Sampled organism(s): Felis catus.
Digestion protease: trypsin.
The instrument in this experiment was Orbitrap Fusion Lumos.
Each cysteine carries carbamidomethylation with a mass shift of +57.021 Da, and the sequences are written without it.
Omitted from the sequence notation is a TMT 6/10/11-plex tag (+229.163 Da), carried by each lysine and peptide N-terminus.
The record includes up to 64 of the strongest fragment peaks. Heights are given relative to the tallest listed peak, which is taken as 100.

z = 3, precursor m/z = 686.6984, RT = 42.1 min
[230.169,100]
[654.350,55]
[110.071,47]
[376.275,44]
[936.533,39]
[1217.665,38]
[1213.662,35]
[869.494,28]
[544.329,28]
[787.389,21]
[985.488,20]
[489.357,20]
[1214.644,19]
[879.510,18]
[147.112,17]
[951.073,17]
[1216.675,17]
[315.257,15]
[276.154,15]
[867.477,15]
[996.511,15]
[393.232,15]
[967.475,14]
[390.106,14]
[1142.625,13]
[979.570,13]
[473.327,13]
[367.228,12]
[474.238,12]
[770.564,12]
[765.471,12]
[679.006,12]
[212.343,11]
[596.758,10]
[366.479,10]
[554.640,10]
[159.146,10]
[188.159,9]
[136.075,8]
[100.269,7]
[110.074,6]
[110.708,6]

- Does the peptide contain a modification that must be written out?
  No, none to report.

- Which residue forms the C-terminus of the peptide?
  That is lysine (K).

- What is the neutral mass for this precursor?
  In daltons, 2057.073, from (m/z − 1.00728) × 3.

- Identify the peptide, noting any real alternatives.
  1. HFEGSPTHGNFELK, probability 0.99

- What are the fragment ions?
  y1 376.275
y2 489.357
y4 765.471
y5 879.510
y6 936.533
b1 367.228
b5 787.389
b7 985.488
b7-H2O 967.475
imm H 110.071
tag ion 230.169